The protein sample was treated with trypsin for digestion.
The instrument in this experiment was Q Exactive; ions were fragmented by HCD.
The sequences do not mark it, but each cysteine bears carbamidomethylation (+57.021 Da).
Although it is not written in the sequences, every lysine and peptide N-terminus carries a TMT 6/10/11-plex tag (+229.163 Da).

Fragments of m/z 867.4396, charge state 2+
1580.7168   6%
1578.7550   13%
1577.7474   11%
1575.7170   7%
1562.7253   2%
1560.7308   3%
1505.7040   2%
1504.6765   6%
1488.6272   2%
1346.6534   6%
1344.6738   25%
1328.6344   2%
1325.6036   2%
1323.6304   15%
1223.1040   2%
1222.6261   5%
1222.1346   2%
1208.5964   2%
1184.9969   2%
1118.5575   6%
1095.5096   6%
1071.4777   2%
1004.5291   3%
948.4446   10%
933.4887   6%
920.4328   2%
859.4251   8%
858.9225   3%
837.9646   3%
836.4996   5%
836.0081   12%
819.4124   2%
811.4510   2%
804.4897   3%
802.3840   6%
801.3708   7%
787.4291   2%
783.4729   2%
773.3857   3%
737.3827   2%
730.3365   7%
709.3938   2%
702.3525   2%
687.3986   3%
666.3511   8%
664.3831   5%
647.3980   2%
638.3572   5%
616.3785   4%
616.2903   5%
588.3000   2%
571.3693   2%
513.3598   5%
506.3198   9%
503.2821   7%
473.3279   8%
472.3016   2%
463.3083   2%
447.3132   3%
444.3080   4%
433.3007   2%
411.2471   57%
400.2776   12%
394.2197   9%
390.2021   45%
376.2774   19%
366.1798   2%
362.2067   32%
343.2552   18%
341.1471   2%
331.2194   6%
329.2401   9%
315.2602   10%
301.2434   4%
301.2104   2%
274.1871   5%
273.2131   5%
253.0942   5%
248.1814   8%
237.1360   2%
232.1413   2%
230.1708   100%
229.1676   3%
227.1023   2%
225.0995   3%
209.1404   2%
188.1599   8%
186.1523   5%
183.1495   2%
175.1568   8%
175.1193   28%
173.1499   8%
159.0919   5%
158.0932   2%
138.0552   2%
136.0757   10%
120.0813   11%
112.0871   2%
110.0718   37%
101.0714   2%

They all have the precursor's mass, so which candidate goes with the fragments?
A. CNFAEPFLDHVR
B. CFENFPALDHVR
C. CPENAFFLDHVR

Selected: C, CPENAFFLDHVR. Ion types: b and y; matched: 9 for A, 8 for B and 15 for C.

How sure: firm
Peak labels: tag ion = 230.1708, y3+ = 411.2471, b1+ = 390.2021, H immonium = 110.0718, a1+ = 362.2067, y1+ = 175.1193, y11+ = 1344.6738, b9+ = 1323.6304, F immonium = 120.0813, b6+ = 948.4446, y3-NH3+ = 394.2197, b5+ = 801.3708, b4+ = 730.3365, b7+ = 1095.5096, y7+ = 933.4887, y9+ = 1118.5575, internal DH = 253.0942, b3+ = 616.2903, y2+ = 274.1871, a5+ = 773.3857, parent-NH3++ = 858.9225, y8+ = 1004.5291, internal DH-CO = 225.0995, internal PEN = 341.1471, internal HV-CO = 209.1404, b8+ = 1208.5964, a3+ = 588.3000, internal HV = 237.1360, R-NH3 immonium = 112.0871, y1-NH3+ = 158.0932, internal AFF = 366.1798, internal PE = 227.1023